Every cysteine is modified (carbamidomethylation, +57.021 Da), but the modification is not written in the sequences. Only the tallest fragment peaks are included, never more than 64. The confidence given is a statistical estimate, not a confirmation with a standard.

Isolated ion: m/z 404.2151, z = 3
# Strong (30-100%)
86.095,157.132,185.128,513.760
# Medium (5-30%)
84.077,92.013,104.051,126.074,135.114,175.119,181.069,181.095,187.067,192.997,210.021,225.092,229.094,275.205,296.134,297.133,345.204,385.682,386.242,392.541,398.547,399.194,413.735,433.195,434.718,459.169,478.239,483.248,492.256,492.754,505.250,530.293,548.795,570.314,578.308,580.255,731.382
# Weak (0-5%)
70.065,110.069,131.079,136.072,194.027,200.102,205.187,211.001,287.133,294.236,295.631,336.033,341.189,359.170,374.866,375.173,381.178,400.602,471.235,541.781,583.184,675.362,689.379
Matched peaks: {"731.382": "y6", "434.718": "y7++", "478.239": "y8++", "513.760": "y9++", "185.128": "b2", "287.133": "y2-NH3", "505.250": "y9-NH3++", "157.132": "a2", "296.134": "int ASH", "70.065": "imm. P", "86.095": "imm. L/I", "104.051": "imm. M", "110.069": "imm. H"}
Shortlist:
  ALASHPMKANK[+43.0058] | 85%
  another sequence or form | 15%
Mods: carbamylation on K11 | Molecular formula: C51H87N17O15S | Theoretical neutral mass: 1209.6288 Da | Mass error: -4.4 ppm | Source protein: 4-hydroxy-4-methyl-2-oxoglutarate aldolase (L484_015139, W9SHH1) | Precursor neutral mass: 1209.623 Da | Order not shown by the fragments: A1-L2, P6-K11

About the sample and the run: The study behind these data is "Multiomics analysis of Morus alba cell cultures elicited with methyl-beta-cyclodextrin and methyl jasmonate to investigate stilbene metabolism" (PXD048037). Species sampled: Morus alba. The digestion used trypsin. The mass spectrometer used was 6550 iFunnel Q-TOF LC/MS, with CID as the fragmentation method.